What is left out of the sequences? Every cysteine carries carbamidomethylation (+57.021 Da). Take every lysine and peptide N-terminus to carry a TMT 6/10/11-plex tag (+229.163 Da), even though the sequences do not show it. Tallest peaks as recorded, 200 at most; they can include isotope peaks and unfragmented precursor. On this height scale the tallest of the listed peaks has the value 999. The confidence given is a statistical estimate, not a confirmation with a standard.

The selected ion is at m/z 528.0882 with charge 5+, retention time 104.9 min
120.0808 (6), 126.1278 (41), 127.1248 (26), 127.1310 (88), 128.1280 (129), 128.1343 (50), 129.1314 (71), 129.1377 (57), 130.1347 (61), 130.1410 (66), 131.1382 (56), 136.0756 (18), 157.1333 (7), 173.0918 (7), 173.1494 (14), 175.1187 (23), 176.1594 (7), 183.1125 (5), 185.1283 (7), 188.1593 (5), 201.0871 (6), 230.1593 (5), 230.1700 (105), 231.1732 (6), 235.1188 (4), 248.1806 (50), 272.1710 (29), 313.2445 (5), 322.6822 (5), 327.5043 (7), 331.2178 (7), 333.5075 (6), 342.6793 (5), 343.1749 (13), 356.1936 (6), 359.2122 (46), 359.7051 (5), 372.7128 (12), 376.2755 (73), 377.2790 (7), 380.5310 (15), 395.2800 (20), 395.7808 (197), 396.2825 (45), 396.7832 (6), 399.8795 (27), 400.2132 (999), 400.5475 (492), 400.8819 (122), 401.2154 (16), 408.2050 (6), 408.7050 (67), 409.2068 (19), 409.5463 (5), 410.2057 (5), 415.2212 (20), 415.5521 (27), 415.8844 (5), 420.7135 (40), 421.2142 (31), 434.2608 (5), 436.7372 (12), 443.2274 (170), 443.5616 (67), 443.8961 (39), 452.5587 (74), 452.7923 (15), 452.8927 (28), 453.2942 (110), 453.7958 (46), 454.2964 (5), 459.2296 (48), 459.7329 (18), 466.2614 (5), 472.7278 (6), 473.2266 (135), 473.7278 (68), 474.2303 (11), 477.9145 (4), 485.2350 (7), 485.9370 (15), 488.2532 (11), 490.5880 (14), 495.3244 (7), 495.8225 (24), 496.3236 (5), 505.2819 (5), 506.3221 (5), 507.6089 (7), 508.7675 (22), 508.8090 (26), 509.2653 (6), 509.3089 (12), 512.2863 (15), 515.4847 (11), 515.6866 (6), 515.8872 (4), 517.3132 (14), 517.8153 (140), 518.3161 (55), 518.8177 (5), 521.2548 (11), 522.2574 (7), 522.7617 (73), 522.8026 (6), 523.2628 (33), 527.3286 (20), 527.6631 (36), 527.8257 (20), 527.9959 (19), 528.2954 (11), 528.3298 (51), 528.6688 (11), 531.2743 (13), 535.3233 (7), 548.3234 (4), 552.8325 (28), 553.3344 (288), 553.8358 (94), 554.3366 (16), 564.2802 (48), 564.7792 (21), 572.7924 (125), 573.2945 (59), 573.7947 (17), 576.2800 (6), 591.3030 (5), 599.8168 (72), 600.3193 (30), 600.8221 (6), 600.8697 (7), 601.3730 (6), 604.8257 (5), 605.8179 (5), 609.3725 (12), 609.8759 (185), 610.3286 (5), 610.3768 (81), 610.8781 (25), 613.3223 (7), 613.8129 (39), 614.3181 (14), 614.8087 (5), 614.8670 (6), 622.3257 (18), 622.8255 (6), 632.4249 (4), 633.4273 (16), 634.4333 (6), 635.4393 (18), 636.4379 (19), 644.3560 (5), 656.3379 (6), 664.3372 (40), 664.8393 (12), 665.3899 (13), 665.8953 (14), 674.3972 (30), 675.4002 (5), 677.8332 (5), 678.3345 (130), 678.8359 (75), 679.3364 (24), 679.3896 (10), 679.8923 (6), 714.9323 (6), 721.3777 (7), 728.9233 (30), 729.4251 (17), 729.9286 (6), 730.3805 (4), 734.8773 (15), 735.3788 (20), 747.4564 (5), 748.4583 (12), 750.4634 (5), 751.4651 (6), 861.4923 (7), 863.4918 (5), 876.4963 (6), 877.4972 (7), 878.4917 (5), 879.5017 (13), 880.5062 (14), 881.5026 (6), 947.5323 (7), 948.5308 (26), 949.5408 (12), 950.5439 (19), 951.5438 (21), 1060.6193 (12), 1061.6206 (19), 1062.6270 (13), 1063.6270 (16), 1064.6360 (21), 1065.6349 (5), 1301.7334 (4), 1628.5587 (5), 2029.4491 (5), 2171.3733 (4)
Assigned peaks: 376.2755 y1 +K, 395.7808 y3++ +GK, 359.2122 b1 +E, 488.2532 b2 +E, 644.3560 b3 +R, 322.6822 b3++, 408.7050 b5++ +GD, 473.2266 b6++ +E, 522.7617 b7++ +V, 508.8090 y5-NH3++, 600.8697 y7-NH3++, 665.3899 y8-NH3++, 714.9323 y9-NH3++, 342.6793 b4-NH3++, 331.2178 a1, 230.1700 whole tag, 126.1278 reporter ion, 127.1248 reporter ion, 127.1310 reporter ion, 128.1280 reporter ion, 128.1343 reporter ion, 129.1314 reporter ion, 129.1377 reporter ion, 130.1347 reporter ion, 130.1410 reporter ion, 131.1382 reporter ion, 231.1732 whole tag M+1, 377.2790 y1 M+1, 396.2825 y3++ M+1, 396.7832 y3++ M+2, 409.2068 b5++ M+1, 473.7278 b6++ M+1, 474.2303 b6++ M+2, 509.3089 y5-NH3++ M+1, 523.2628 b7++ M+1, 601.3730 y7-NH3++ M+1, 665.8953 y8-NH3++ M+1
Matches:
1. EERGDEVM[Oxidation]VELAENGKK (confidence 99%)
Modified residues: oxidation on M8 | Calculated mass: 2635.4096 Da | Error: -1.9 ppm | Intensity explained: 24% | Bond coverage: 8 of 16 | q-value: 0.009 | Species: Homo sapiens | Measured neutral mass: 2635.405 Da

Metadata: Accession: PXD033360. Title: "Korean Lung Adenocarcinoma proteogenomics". Source species: Homo sapiens. Digestion: trypsin. Instrument used: Q Exactive. Fragmentation used: HCD.